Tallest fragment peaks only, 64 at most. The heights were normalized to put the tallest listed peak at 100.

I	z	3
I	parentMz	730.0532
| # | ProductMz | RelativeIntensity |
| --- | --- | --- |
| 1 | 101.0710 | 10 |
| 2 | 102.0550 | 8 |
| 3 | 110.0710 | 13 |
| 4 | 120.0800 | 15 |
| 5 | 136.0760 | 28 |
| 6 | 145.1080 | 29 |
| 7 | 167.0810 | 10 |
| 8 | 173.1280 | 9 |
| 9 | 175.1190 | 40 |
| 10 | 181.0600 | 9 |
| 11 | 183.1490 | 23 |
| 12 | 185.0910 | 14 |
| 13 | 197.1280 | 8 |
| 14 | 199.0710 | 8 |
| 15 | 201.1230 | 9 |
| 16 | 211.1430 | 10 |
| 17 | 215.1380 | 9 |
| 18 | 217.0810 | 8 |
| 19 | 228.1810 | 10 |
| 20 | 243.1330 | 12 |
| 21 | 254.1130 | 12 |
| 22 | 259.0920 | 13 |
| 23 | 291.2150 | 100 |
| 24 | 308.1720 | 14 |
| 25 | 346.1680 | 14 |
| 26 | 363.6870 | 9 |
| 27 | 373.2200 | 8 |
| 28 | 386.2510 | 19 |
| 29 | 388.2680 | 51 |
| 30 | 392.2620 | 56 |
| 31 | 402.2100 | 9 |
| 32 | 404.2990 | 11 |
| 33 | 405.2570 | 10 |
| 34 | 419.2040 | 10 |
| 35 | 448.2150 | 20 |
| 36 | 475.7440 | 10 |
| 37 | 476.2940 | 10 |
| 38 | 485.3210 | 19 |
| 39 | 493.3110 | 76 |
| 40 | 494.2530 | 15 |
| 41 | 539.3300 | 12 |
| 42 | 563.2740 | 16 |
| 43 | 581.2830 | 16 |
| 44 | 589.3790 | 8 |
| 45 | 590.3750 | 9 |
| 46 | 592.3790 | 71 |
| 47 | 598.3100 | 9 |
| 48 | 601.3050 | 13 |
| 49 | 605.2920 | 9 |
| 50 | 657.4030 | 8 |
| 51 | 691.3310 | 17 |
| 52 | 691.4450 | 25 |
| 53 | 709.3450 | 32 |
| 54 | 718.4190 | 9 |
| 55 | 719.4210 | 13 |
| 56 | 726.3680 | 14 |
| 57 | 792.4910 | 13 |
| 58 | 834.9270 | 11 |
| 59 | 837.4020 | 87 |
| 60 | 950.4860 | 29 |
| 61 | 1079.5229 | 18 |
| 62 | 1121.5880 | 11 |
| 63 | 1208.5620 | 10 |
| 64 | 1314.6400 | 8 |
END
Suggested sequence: [+144.1021]-YWSQQIEESTTVVTTK[+144.1021] [high, 99%]
Modified residues: an iTRAQ 4-plex tag on the N-terminus and an iTRAQ 4-plex tag on K16
Formula: C92[13C]6H154N22[15N]2O32
Explained intensity: 60%
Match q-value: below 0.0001
Protein match: Keratin, type I cytoskeletal 18 (Krt18, P05784)
Protein positions: 263-278
Fragment matches:
101.07,Q immonium
102.06,E immonium
136.08,Y immonium
145.11,tag ion
173.13,TV-CO internal
199.07,ES-H2O internal
201.12,TV internal
215.14,IE-CO internal
217.08,ES internal
243.13,IE internal
259.09,EE internal
291.22,y1
308.17,b1
392.26,y2
493.31,y3
494.25,b2
563.27,b3-H2O
581.28,b3
592.38,y4
691.33,b4-H2O
691.45,y5
709.35,b4
792.49,y6
837.40,b5
950.49,b6
1079.52,b7
1208.56,b8

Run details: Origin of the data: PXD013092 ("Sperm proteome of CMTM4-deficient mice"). The material is from Mus musculus. The sample: material: sperm; itraq mix: Cmtm4 knockout and wild type. Peptides were generated by digestion with trypsin. The instrument was Q Exactive.